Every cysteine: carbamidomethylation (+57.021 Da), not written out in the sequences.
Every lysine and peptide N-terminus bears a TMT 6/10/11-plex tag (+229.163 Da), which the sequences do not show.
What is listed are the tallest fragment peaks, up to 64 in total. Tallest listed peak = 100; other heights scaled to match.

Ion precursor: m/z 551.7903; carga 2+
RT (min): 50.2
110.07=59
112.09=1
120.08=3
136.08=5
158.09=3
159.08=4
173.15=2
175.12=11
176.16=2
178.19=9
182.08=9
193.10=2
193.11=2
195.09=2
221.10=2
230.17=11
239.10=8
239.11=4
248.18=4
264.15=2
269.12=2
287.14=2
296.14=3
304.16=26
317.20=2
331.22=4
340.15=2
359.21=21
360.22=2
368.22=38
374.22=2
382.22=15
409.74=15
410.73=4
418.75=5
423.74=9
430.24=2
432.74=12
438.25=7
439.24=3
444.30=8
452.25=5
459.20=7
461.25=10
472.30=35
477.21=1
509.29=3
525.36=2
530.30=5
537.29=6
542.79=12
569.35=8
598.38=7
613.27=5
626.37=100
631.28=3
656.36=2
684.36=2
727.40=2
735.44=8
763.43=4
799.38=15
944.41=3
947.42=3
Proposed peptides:
1. ELPGHTGY (confidence 0.99)
Modified residues: only the fixed ones | Molecular formula: C47[13C]4H76N11[15N]O15 | Intensity explained: 66% | Cleavages seen: 7 of 7 | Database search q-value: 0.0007 | Observed mass: 1101.566 Da
Assignments: 626.37 = b4, 110.07 = immonium H, 472.30 = b2, 359.21 = b1, 382.22 = b5^2, 432.74 = b6^2, 542.79 = parent-18^2, 230.17 = intact tag, 461.25 = b7^2, 423.74 = b6-18^2, 182.08 = y1, 735.44 = a5, 239.10 = y2, 569.35 = b3, 444.30 = a2, 459.20 = y4-18, 598.38 = a4, 136.08 = immonium Y, 452.25 = b7-18^2, 613.27 = y6-18, 159.08 = internal-TG, 239.11 = internal-HT, 331.22 = a1, 763.43 = b5, 631.28 = y6, 296.14 = internal-GHT, 195.09 = internal-GH, 340.15 = y3, 221.10 = internal-HT-18, 477.21 = y4

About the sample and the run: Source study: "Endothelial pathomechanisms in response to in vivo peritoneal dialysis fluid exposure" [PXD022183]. The sample material stems from Homo sapiens. The peptides result from digestion with trypsin. Instrument = Q Exactive; fragmentation = HCD.